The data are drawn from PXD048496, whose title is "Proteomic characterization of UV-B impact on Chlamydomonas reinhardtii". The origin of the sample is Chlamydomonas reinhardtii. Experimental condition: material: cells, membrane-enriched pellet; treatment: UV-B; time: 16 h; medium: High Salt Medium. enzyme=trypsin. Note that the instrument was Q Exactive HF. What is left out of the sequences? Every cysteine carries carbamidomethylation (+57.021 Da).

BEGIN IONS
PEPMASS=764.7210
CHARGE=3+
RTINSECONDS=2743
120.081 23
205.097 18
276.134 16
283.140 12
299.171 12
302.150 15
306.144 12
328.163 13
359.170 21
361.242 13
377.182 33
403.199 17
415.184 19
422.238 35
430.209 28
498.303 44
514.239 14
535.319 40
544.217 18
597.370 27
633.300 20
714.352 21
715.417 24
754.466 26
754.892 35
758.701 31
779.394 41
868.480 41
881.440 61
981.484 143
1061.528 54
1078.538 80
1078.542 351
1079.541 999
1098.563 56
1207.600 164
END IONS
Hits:
1. IGQAAVFSQYETEDGVVHTIK: strong
Mods: none | Monoisotopic mass: 2291.1434 Da | Precursor error: -1.0 ppm | Backbone bonds with an ion: 7 of 20 | Species: Chlamydomonas reinhardtii | Neutral mass: 2291.141 Da | Order taken from the database: I1-G2, A4-E11, T12-E13, D14-V16, T19-K21
Identified fragments: 1098.56 = y10; 1061.53 = y19^2; 498.30 = y4; 868.48 = y8; 597.37 = y5; 120.08 = imm(F); 361.24 = y3; 299.17 = b3